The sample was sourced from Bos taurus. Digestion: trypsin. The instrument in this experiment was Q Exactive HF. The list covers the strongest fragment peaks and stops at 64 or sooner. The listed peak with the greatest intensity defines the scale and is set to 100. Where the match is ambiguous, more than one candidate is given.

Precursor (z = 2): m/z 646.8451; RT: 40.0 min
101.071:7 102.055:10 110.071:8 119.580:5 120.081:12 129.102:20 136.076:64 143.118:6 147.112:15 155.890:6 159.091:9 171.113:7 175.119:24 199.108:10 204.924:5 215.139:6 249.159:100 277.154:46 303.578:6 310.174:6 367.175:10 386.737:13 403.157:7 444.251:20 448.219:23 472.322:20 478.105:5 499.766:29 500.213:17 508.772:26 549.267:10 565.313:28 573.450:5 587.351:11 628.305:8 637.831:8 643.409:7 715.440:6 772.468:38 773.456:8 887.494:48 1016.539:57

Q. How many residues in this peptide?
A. Length: 11 residues.

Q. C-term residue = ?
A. Arginine (R)

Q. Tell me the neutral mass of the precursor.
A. Result 1291.676 Da; calc: (m/z − 1.00728) × 2.

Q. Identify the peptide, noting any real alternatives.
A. YLEN(deam)GKDALLR (confidence 0.99)

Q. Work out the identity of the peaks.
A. 249.16 is a2, 136.08 is immonium Y, 1016.54 is y9, 887.49 is y8, 277.15 is b2, 772.47 is y7, 499.77 is y9-H2O 2+, 565.31 is y10 2+, 508.77 is y9 2+, 175.12 is y1, 444.25 is y8 2+, 472.32 is y4, 386.74 is y7 2+, 587.35 is y5, 102.06 is immonium E, 715.44 is y6

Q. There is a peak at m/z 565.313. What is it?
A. What appears at m/z 565.313 is y10 2+, namely the last 10 residues (LENGKDALLR), charge 2+.